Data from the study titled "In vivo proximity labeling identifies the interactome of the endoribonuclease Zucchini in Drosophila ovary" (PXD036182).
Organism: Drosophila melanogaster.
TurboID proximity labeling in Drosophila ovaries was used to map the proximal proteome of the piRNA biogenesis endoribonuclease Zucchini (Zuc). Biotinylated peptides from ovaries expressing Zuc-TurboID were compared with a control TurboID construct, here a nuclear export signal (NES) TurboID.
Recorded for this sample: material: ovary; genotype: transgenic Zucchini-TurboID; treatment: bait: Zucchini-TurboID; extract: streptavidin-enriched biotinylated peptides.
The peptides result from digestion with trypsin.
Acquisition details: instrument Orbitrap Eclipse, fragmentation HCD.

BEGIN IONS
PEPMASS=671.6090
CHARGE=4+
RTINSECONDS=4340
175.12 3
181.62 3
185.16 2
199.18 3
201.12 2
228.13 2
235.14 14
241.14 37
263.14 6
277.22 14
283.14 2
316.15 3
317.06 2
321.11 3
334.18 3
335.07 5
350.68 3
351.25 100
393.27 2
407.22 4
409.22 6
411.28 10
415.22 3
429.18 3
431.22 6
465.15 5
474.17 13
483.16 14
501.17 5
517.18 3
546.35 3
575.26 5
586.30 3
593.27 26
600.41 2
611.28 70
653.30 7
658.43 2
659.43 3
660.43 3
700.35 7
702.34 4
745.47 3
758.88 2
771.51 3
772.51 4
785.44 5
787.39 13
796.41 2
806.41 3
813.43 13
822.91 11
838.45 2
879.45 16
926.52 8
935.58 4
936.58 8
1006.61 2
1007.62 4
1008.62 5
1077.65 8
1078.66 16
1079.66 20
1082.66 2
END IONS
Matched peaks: 175.12 = y1, 409.22 = y3, 702.34 = y11^2+, 758.88 = y12^2+, 787.39 = y13^2+, 822.91 = y14^2+, 879.45 = y15^2+, 700.35 = b5, 350.68 = b5^2+, 813.43 = b6, 407.22 = b6^2+, 926.52 = b7, 796.41 = b6-NH3, 785.44 = a6
Proposed peptides:
#1 [+57.0215]-NFRPQIIIAGISC[+57.0215]YSRLLDYAR: 0.35